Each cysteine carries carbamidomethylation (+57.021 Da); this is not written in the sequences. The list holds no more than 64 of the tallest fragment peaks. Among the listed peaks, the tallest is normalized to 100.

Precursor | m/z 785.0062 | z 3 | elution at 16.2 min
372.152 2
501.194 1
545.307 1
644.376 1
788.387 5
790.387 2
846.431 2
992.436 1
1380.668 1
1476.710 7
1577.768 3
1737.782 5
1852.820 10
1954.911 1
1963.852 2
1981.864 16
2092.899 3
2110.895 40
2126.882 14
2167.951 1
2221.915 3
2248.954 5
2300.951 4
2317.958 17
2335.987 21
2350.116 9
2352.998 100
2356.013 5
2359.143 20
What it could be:
* NQEEDCTPRDDFSDVEQLR - 99%
Chemical formula: C94H145N29O40S
Matched intensity: 65%
From protein: NEDD4 family-interacting protein 2 (Ndfip2, Q91ZP6)
Position in protein: 183-201
Residues whose order the peaks leave open: N1-Q2, P8-F12, S13-D14, E16-R19
Fragment assignments:
b(3): 372.152
b(4): 501.194
y(4): 545.307
y(5): 644.376
y(7): 846.431
y(12): 1476.710
y(13): 1577.768
y(14): 1737.782
y(15): 1852.820
y(16)-H2O: 1963.852
y(16): 1981.864
y(17)-H2O: 2092.899
y(17): 2110.895
y(18)-NH3: 2221.915
parent: 2352.998

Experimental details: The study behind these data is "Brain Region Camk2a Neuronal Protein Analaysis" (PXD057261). Sample organism: Mus musculus. The protease here was trypsin. The peptides were measured on timsTOF Pro.